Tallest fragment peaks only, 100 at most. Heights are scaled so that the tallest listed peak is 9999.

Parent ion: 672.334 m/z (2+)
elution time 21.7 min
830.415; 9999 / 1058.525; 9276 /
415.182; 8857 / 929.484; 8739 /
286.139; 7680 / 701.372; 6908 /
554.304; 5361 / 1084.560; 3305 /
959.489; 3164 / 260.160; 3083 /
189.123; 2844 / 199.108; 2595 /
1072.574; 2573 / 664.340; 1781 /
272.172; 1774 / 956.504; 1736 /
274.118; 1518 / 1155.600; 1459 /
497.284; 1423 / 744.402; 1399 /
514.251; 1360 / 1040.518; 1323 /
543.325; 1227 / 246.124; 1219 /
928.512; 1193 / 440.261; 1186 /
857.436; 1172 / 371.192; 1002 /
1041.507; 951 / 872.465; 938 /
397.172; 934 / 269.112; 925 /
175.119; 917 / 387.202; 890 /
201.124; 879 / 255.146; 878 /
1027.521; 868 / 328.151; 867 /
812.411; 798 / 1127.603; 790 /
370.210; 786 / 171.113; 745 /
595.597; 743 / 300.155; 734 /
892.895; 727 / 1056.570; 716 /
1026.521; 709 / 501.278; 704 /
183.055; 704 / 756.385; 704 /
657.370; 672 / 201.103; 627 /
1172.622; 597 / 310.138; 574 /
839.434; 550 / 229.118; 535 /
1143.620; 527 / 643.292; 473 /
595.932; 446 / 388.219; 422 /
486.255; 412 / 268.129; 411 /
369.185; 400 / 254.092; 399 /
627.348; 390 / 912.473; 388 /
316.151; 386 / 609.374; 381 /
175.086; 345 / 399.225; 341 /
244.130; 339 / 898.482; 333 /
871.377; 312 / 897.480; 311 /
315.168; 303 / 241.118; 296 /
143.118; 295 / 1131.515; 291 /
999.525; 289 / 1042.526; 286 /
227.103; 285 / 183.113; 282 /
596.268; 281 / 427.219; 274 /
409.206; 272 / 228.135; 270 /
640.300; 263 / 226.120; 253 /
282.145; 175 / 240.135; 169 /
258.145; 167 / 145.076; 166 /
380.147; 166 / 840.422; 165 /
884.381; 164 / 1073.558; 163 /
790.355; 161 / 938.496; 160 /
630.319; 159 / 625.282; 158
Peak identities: 175.119: y(1), 272.172: y(2), 440.261: y(4), 497.284: y(5), 554.304: y(6), 701.372: y(7), 830.415: y(8), 929.484: y(9), 1058.525: y(10), 286.139: b(2), 415.182: b(3), 514.251: b(4), 643.292: b(5), 790.355: b(6), 255.146: y(2)-NH3, 812.411: y(8)-H2O, 1040.518: y(10)-H2O, 1041.507: y(10)-NH3, 268.129: b(2)-H2O, 269.112: b(2)-NH3, 397.172: b(3)-H2O, 625.282: b(5)-H2O, 258.145: a(2), 486.255: a(4), 201.124: internal-EV-CO, 226.120: internal-GPA, 229.118: internal-EV
Hits: {"(+42.01)-DKEVEFGGPAPR": "secure"}
Theoretical neutral mass: 1342.6517 Da; Intensity explained: 56%; Bond coverage: 9 of 11; Taxon: Homo sapiens

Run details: The sample was obtained from Homo sapiens. A COFRADIC protocol is applied to enrich ubiquitinated peptides from a native human Jurkat cell lysate and map endogenous ubiquitination sites without tagged ubiquitin or remnant antibodies. A single lysate was processed and its COFRADIC fractions were analysed separately by LC-MS/MS. The sample: run type: fraction series; strain: Jurkat; material: cell lysate; extract: ubiquitinated peptides (COFRADIC enrichment); method: Q Exactive. Cleaved with trypsin. Method used for fragmentation: HCD.